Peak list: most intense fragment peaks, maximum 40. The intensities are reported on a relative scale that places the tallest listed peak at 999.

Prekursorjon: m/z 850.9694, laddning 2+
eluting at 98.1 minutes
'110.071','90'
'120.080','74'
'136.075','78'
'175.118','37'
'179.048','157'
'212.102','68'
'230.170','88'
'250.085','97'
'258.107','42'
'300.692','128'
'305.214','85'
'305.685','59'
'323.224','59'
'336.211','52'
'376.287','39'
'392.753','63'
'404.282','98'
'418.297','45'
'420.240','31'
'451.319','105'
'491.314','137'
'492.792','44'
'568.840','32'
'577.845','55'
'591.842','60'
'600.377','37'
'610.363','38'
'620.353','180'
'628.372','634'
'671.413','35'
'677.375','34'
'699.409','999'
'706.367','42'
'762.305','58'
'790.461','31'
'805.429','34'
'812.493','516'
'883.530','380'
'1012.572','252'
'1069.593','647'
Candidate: [+304.2071]-VSHALAEGLGVIAC[+57.0215]
Assignment confidence: almost certain, 99%
Modifications: a TMTpro tag on the N-terminus and carbamidomethylation on C14
Chemical formula: C68[13C]7H126N18[15N]2O22S
Monoisotopic mass: 1699.9252 Da
Precursor mass error: -0.5 ppm
Share of listed intensity explained: 79%
From protein: Triosephosphate isomerase (Tpi1, P17751)
Position in protein: 114-127
Taxon: Mus musculus
Precursor neutral mass: 1699.924 Da
Cleavage: one end was not made by the enzyme
Assignments:
110.07  Imm-H
179.05  y1
250.09  y2
258.11  internal AEG
305.21  whole tag
376.29  a1
404.28  b1
491.31  b2
591.84  b9(2+)
600.38  a3
610.36  b3-H2O
620.35  b10(2+)
628.37  b3
671.41  a4
699.41  b4
812.49  b5
883.53  b6
1012.57  b7
1069.59  b8

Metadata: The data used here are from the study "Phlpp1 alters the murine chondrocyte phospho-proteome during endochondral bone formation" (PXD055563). The sample material stems from Mus musculus. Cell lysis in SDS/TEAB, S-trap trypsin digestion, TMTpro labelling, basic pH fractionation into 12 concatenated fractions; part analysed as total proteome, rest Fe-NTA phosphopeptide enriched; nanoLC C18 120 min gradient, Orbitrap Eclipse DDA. The sample: material: chondrocytes; extract: total protein (unenriched); fraction: 09. Proteolysis was carried out with trypsin.